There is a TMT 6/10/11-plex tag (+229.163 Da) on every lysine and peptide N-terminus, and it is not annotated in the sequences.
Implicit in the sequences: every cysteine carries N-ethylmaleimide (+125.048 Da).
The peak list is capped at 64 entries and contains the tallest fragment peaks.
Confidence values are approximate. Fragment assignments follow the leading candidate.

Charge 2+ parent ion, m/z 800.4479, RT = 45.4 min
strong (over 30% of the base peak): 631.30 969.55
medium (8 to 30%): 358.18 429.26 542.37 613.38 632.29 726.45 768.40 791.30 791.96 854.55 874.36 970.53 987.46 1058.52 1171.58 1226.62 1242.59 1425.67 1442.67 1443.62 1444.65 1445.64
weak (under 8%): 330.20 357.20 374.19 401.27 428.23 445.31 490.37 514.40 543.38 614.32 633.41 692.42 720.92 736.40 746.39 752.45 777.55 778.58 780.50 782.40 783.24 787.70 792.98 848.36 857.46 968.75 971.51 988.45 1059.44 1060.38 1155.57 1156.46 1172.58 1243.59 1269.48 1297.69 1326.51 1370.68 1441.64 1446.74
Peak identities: 374.19 = y3, 445.31 = y4, 631.30 = y5, 746.39 = y6, 874.36 = y7, 987.46 = y8, 1058.52 = y9, 1171.58 = y10, 1242.59 = y11, 358.18 = b1, 429.26 = b2, 542.37 = b3, 613.38 = b4, 726.45 = b5, 854.55 = b6, 969.55 = b7, 1155.57 = b8, 1226.62 = b9, 1297.69 = b10, 1425.67 = b11, 357.20 = y3-NH3, 428.23 = y4-NH3, 857.46 = y7-NH3, 330.20 = a1, 401.27 = a2, 514.40 = a3, 791.30 = p-H2O^2+, 543.38 = b3 13C, 632.29 = y5 13C, 970.53 = b7 13C, 988.45 = y8 13C, 1059.44 = y9 13C, 1156.46 = b8 13C, 1172.58 = y10 13C, 1243.59 = y11 13C
Hits: {"QALALQDWAAQR": 0.99}
Molecular formula: C68[13C]4H115N20[15N]O20
Mass error: +5.0 ppm
Explained intensity: 76%
Bonds covered: 11 of 11
From protein: Serine/threonine-protein kinase 16 (Stk16, O88697)
Order not shown by the fragments: none

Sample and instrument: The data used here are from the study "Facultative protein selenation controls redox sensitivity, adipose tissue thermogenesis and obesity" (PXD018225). The sample was sourced from Mus musculus. Tissue homogenized with TCEP and iodoacetamide or NEM alkylation, LysC/trypsin digestion, C18 SPE; nanoLC C18 180 min gradient, data-dependent MS/MS on Orbitrap (Fusion/Velos), some experiments with TMT SPS-MS3 quantitation. Digestion protease: trypsin. Run on LTQ Orbitrap Velos, fragmented with CID. MS2 resolution: low (0.5 m/z tolerance).